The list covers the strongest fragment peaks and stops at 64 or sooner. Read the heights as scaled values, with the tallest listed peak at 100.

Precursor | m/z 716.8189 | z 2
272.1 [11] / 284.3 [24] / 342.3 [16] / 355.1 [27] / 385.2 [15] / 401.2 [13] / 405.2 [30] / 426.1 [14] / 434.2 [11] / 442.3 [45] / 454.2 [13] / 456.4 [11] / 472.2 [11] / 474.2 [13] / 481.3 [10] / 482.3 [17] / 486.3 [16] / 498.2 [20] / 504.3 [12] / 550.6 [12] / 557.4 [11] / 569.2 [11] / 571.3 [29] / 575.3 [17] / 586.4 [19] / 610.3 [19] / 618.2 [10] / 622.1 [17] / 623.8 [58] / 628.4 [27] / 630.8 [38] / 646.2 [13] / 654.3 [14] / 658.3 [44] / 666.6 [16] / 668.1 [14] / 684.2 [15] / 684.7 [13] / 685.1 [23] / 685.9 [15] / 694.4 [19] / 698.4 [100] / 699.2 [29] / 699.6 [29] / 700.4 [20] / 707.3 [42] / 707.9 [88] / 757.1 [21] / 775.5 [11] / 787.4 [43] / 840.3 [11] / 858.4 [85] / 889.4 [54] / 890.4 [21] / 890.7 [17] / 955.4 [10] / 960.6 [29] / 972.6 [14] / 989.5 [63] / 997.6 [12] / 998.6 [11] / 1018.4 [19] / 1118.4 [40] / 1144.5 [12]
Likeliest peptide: ATAAEMAESEGTHK (confidence 0.99)
Modified residues: none | Formula: C57H93N17O24S | Calculated mass: 1431.6300 Da | Precursor mass error: -4.7 ppm | Intensity explained: 34% | Bond coverage: 10 of 13 | Source protein: cysteine--tRNA ligase (AB1Y20_019491, A0AB34JUA8) | Protein positions: 323-336 | Species: Prymnesium parvum | Residues the ladder does not order: A1-T2, H13-K14
Ions assigned: 284.3 (y_2), 385.2 (y_3), 442.3 (y_4), 571.3 (y_5), 575.3 (b_6), 630.8 (y_12²⁺), 658.3 (y_6), 707.9 (precursor-H2O²⁺), 787.4 (y_7), 858.4 (y_8), 989.5 (y_9), 1118.4 (y_10)

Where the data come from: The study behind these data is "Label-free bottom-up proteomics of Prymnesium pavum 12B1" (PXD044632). Sampled organism(s): Prymnesium parvum. The sample was digested using trypsin. Fragmentation by CID; spectra measured on Orbitrap Fusion. Fragments were measured at unit resolution, so match them within 0.5 m/z.